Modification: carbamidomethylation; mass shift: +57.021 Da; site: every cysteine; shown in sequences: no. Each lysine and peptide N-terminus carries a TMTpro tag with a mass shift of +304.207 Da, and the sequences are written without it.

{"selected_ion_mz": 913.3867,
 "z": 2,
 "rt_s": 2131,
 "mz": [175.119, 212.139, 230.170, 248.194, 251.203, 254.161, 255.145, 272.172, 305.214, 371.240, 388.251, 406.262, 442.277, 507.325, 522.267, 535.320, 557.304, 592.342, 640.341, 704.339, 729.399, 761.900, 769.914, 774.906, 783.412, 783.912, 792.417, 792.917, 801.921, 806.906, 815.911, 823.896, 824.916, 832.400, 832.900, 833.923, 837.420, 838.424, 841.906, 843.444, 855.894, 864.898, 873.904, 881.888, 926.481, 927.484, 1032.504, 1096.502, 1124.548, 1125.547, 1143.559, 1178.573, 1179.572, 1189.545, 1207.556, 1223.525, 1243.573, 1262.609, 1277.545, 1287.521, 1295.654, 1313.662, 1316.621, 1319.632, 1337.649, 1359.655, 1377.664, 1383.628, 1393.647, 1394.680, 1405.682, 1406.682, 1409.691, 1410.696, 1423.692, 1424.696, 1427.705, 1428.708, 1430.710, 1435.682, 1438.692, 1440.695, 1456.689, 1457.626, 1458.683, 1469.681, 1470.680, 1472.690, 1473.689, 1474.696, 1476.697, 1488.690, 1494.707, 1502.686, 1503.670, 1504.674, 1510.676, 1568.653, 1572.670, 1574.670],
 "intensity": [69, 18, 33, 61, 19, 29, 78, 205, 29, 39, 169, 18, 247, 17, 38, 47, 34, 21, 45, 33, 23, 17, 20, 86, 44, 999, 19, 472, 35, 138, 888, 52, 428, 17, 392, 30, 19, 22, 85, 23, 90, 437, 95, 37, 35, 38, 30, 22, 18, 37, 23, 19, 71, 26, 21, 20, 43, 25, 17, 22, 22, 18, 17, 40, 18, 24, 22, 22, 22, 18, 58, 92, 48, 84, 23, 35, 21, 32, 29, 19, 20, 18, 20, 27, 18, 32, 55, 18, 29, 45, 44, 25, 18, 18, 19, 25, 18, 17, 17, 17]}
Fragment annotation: y1 (175.119); y2 (272.172); y3 (371.240); y4 (442.277); y5 (557.304); y6 (704.339); y2-H2O (254.161); y2-NH3 (255.145); y6-CH4SO (640.341); b2-H3PO4 (535.320); b3-H3PO4 (592.342); b4-H3PO4 (729.399); b5-H3PO4 (843.444); intact tag (305.214)
Proposed peptide: T(ph)FGHNT(ph)M(ox)DAVPR
Match probability: 90%
Modified residues: phosphorylation on T1, phosphorylation on T6 and oxidation on M7
Monoisotopic mass: 1824.7592 Da
Error: -0.2 ppm
Backbone bonds with an ion: 6 of 11
Observed mass: 1824.759 Da

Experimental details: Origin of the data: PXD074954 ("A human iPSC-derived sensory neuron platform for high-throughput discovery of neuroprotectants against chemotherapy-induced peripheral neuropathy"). Taxon: Homo sapiens. Experimental condition: run type: fraction series; extract: Fe-NTA phosphopeptide enrichment; fraction: 7. Proteins were cut into peptides with trypsin. Acquired on Orbitrap Ascend with HCD.